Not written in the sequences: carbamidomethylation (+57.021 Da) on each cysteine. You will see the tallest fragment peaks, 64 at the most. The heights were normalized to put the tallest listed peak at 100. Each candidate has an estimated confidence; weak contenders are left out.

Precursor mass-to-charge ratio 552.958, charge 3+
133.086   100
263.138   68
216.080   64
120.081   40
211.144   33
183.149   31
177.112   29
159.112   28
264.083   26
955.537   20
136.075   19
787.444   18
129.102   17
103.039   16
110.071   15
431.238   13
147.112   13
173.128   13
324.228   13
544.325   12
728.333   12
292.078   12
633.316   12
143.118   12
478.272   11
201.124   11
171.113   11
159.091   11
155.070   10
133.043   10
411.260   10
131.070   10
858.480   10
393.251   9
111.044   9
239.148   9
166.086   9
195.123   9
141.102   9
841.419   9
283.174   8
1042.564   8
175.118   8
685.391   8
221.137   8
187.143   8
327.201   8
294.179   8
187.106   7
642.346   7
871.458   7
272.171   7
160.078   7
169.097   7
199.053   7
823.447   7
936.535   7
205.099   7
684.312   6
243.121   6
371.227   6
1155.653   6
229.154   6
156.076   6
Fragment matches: {"y(1)+": 147.112, "y(2)+": 294.179, "y(3)+": 431.238, "y(4)+": 544.325, "y(7)+": 787.444, "y(8)+": 858.480, "y(9)+": 955.537, "y(9)++": 478.272, "y(10)+": 1042.564, "y(11)+": 1155.653, "b(2)+": 292.078, "y(1)-H2O+": 129.102, "b(6)-H2O+": 684.312, "a(1)+": 133.043, "a(2)+": 264.083, "internal PLL": 324.228, "internal PLLS": 411.260, "immonium H": 110.071, "immonium F": 120.081}
Peptide matches:
#1 CMPLLSPASGVIHFK: 0.80
#2 CMPLISPASGVIHFK: 0.20
The sequence fits with Ile and with Leu.
Observed mass: 1655.852 Da

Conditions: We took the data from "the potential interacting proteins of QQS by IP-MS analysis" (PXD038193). Species: Arabidopsis thaliana. Sample conditions: material: anthers; time: flower stage 12-15; genotype: wild type; extract: anti-FLAG immunoprecipitation. Proteins were cut into peptides with trypsin. MS instrument: LTQ | fragmentation: HCD.